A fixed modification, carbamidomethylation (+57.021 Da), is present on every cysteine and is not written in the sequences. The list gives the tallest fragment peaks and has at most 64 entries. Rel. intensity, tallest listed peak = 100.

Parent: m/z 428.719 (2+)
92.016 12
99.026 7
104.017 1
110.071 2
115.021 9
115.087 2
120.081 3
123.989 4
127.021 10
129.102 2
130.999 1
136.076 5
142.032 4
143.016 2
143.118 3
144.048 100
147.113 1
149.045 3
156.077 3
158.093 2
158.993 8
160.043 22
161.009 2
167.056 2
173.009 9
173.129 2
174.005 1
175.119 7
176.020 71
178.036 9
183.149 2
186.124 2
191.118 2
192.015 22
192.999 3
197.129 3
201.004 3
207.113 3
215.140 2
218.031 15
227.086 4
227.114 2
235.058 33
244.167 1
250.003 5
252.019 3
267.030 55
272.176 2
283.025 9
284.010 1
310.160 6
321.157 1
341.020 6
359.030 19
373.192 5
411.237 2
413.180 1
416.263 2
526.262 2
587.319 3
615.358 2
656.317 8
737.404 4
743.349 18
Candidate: ISGNFYR
Chance of being right: 50%
Runners-up: something unlisted - 50%
Observed mass: 855.423 Da
Interpreted peaks:
92.016 12 ?
99.026 7 ?
104.017 1 ?
110.071 2 ?
115.021 9 ?
115.087 2 ?
120.081 3 immonium F
123.989 4 ?
127.021 10 ?
129.102 2 ?
130.999 1 ?
136.076 5 immonium Y
142.032 4 ?
143.016 2 ?
143.118 3 ?
144.048 100 ?
147.113 1 ?
149.045 3 ?
156.077 3 ?
158.093 2 y1-17
158.993 8 ?
160.043 22 ?
161.009 2 ?
167.056 2 ?
173.009 9 ?
173.129 2 a2
174.005 1 ?
175.119 7 y1
176.020 71 ?
178.036 9 ?
183.149 2 ?
186.124 2 ?
191.118 2 ?
192.015 22 ?
192.999 3 ?
197.129 3 ?
201.004 3 ?
207.113 3 ?
215.140 2 ?
218.031 15 ?
227.086 4 ?
227.114 2 ?
235.058 33 ?
244.167 1 ?
250.003 5 ?
252.019 3 ?
267.030 55 ?
272.176 2 ?
283.025 9 ?
284.010 1 ?
310.160 6 ?
321.157 1 y2-17
341.020 6 ?
359.030 19 ?
373.192 5 ?
411.237 2 ?
413.180 1 ?
416.263 2 ?
526.262 2 ?
587.319 3 ?
615.358 2 ?
656.317 8 y5
737.404 4 ?
743.349 18 y6

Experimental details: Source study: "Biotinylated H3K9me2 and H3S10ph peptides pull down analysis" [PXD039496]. Material from Mus musculus was analysed. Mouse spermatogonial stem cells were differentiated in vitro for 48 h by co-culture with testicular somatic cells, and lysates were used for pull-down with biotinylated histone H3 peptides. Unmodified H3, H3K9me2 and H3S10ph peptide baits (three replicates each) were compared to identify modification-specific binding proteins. The sample: strain: EGFP-SSC cell line; material: spermatogonial stem cell lysate; treatment: H3S10ph peptide bait; time: 48 h differentiation co-culture; extract: biotin-streptavidin peptide pull-down, on-bead digest. The peptides come from proteins digested with trypsin. The instrument used was Orbitrap Fusion Lumos. The software merged each recognised isotope cluster into one peak at charge 1.